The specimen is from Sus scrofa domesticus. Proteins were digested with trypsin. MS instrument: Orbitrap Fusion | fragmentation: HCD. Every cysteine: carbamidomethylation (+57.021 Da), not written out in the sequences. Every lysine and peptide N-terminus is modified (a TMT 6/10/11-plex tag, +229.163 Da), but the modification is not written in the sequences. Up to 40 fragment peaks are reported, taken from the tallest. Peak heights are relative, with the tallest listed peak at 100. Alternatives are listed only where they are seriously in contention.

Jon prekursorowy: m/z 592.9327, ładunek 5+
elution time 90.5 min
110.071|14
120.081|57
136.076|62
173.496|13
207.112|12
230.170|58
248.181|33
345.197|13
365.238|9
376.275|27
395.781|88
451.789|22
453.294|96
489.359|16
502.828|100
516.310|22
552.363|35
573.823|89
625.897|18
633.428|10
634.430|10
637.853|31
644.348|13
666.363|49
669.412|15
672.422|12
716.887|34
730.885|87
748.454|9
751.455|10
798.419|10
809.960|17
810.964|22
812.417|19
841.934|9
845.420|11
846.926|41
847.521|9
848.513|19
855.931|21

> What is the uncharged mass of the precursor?
The calculation (m/z − 1.00728) × 5 returns 2959.627 Da.

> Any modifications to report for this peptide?
No.

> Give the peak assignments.
  376.275 y1
  395.781 y3²⁺
  453.294 y4²⁺
  502.828 y5²⁺
  552.363 y6²⁺
  625.897 y7²⁺
  669.412 y8²⁺
  345.197 b1
  451.789 b4²⁺
  516.310 b5²⁺
  573.823 b6²⁺
  637.853 b7²⁺
  666.363 b8²⁺
  730.885 b9²⁺
  812.417 b10²⁺
  855.931 b11²⁺
  846.926 b11-H2O²⁺
  120.081 immonium F
  136.076 immonium Y
  230.170 intact tag

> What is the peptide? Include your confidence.
1. DVTKEDQGEYSFVVDGKK, 99%

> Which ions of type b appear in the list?
b1, b4, b5, b6, b7, b8, b9, b10 and b11.

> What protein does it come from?
Titin (A0A8D0P1X1), residues 2277 to 2294; number of other genes with the same peptide: 31.